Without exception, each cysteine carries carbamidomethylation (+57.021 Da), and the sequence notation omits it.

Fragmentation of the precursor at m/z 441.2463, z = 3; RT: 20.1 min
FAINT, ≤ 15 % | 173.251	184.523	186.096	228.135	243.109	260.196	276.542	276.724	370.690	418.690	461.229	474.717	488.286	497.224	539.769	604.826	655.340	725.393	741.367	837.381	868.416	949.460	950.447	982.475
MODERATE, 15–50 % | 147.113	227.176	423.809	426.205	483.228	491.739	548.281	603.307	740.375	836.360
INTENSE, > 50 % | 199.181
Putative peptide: LLINQHDNNIK
ID confidence: 99%
Modified residues: none
Chemical formula: C57H96N18O18
Share of listed intensity explained: 69%
Measured neutral mass: 1320.717 Da
Peak annotations: 147.11 is y1 +K, 260.20 is y2 +I, 488.29 is y4 +NN, 603.31 is y5 +D, 740.38 is y6 +H, 370.69 is y6 2+, 868.42 is y7 +Q, 982.48 is y8 +N, 491.74 is y8 2+, 548.28 is y9 2+ +I, 604.83 is y10 2+ +L, 227.18 is b2 +LL, 426.21 is y7-NH3 2+, 483.23 is y8-NH3 2+, 539.77 is y9-NH3 2+, 199.18 is a2, 228.14 is internal-IN, 243.11 is internal-NQ

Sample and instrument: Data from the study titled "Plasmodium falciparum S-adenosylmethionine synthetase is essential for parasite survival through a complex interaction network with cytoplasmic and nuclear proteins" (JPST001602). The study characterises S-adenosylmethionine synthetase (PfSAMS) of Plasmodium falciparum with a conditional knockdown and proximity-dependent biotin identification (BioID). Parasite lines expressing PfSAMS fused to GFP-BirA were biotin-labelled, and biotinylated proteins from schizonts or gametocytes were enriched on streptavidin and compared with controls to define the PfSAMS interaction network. Recorded for this sample: organism: Plasmodium falciparum; strain: NF54; extract: streptavidin pull-down of biotinylated proteins; method: nanoLC-MS/MS Orbitrap Exploris 480 DDA positive mode. Enzymatic digestion was performed using trypsin. The fragments were produced by HCD.